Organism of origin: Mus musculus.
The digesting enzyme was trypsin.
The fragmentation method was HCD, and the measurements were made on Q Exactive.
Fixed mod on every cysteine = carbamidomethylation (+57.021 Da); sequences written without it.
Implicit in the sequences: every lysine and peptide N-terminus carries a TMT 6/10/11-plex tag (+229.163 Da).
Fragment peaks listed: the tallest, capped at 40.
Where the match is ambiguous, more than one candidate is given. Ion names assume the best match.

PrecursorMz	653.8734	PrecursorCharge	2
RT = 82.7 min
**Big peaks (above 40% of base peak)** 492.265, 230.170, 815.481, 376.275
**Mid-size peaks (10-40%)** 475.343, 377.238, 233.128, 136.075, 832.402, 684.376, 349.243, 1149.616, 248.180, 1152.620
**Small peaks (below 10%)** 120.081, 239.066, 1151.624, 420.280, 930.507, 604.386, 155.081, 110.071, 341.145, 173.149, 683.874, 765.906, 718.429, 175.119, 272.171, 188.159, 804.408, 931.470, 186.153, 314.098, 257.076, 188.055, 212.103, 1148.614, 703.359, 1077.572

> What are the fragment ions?
376.275 = y(1) | 475.343 = y(2) | 604.386 = y(3) | 718.429 = y(4) | 815.481 = y(5) | 930.507 = y(6) | 377.238 = b(1) | 492.265 = b(2) | 703.359 = b(4) | 832.402 = b(5) | 931.470 = b(6) | 349.243 = a(1) | 804.408 = a(5) | 212.103 = internal PN | 341.145 = internal PNE | 120.081 = immonium F | 230.170 = intact tag

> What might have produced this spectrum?
FDPNEVK
Confidence: confident